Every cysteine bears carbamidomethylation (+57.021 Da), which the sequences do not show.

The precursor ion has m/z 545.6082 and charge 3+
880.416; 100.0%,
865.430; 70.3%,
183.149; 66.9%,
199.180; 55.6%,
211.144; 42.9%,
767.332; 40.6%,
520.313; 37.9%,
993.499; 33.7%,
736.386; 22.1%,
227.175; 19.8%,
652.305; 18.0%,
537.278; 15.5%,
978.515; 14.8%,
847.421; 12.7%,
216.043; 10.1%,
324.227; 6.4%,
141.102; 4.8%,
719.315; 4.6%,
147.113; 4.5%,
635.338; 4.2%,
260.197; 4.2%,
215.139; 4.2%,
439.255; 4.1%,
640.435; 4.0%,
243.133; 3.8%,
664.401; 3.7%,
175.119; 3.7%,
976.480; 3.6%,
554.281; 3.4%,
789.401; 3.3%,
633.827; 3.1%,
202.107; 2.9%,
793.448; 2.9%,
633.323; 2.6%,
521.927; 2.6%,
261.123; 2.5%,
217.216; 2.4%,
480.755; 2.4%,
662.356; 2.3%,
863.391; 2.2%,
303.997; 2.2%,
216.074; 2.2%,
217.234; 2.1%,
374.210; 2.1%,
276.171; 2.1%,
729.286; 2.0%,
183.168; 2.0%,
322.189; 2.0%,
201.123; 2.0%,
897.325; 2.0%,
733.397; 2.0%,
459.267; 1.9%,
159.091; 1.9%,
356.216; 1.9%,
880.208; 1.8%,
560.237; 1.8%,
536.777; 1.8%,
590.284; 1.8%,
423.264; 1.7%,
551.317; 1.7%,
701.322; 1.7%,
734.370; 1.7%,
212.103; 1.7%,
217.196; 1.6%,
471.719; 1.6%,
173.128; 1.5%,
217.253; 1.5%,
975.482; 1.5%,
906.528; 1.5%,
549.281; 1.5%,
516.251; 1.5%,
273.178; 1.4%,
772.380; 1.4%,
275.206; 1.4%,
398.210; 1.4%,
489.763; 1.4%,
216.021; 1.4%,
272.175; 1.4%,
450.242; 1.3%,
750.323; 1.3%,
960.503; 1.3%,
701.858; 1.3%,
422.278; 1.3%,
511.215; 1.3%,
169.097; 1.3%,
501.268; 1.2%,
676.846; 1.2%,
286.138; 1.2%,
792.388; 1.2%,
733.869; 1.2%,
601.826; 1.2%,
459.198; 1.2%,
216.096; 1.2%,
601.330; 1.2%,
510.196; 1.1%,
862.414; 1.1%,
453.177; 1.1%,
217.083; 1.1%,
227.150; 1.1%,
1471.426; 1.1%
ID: APNSPDM[Oxidation]LEIEFKK (prob. 0.90)
Elemental formula: C72H115N17O24S; Calculated monoisotopic mass: 1633.8022 Da; Precursor mass error: +0.4 ppm; Matched intensity: 5%; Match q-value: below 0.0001; Species: Bos taurus
Annotation:
- a2, 141.102
- y1, 147.113
- y5, 664.401
- y10^2 iso1, 633.827
- y6, 793.448
- y10^2, 633.323
- y13^3, 521.927
- b7, 729.286
- y4, 551.317
- y12^2 iso1, 734.370
- y7, 906.528
- y2, 275.206
- y12-CH4SO^2, 701.858
- y3, 422.278
- b2, 169.097
- y11^2, 676.846
- y12^2, 733.869
- y10-CH4SO^2, 601.330

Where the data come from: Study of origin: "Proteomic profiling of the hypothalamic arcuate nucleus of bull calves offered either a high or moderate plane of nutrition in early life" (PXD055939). The sample was taken from Bos taurus. The study asks how a high versus moderate plane of nutrition from 2 to 12 weeks of age affects the proteome of the hypothalamic arcuate nucleus in dairy bull calves, in the context of earlier reproductive development. Arcuate nucleus tissue was collected at 12 weeks of age from calves in both diet groups and analysed by label-free proteomics, alongside miRNA and mRNA sequencing. Proteins were subjected to digestion with trypsin. Spectra from Q Exactive HF, fragmentation method HCD.